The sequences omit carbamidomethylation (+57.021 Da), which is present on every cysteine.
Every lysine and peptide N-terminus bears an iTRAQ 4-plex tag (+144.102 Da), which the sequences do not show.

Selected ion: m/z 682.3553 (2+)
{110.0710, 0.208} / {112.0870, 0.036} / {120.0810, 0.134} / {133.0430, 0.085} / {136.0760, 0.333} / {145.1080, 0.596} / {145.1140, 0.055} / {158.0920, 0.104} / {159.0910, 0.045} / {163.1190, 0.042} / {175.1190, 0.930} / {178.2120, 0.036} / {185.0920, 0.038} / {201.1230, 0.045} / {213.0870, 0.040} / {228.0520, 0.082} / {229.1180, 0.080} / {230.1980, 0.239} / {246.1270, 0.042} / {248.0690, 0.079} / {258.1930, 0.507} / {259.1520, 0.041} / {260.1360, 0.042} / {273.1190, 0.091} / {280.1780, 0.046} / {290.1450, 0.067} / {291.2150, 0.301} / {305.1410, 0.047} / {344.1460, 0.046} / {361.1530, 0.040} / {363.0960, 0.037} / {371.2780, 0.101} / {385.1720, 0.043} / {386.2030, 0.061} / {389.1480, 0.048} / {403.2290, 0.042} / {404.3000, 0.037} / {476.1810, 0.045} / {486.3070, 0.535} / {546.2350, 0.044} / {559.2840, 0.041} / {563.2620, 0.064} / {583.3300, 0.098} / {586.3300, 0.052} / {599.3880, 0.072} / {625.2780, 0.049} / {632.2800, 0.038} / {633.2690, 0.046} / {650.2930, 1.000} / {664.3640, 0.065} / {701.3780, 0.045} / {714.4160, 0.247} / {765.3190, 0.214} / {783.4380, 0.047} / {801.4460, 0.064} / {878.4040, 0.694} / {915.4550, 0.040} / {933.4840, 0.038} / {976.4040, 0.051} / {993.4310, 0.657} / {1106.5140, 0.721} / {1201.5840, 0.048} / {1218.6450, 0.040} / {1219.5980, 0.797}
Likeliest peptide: LIDLDSCIDR
Match confidence: 99%
PTMs: only the fixed ones
Formula: C54[13C]3H98N15[15N]O20S
Calculated monoisotopic mass: 1362.6935 Da
Error: +1.9 ppm
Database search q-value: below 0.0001
Organism: Mus musculus
Interpreted peaks: immonium R-17 (112.0870) | immonium C(cam) (133.0430) | whole tag (145.1080) | y1-17 (158.0920) | y1 (175.1190) | internal ID-28 (201.1230) | internal ID (229.1180) | a1 (230.1980) | internal SC (248.0690) | b1 (258.1930) | y2-17 (273.1190) | y2 (290.1450) | internal DLD (344.1460) | internal SCI (361.1530) | internal DSC (363.0960) | b2 (371.2780) | y3-17 (386.2030) | internal CID (389.1480) | y3 (403.2290) | internal LDSC (476.1810) | b3 (486.3070) | y4-17 (546.2350) | y4 (563.2620) | b4 (599.3880) | y5-18 (632.2800) | y5-17 (633.2690) | y5 (650.2930) | b5 (714.4160) | y6 (765.3190) | b6-18 (783.4380) | b6 (801.4460) | y7 (878.4040) | y8-17 (976.4040) | y8 (993.4310) | y9 (1106.5140)

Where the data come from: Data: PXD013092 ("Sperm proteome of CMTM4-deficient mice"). Sample: Mus musculus. Sample details: material: sperm; itraq mix: Cmtm4 knockout and wild type. Proteins were subjected to digestion with trypsin. Mass spectrometer used: Q Exactive.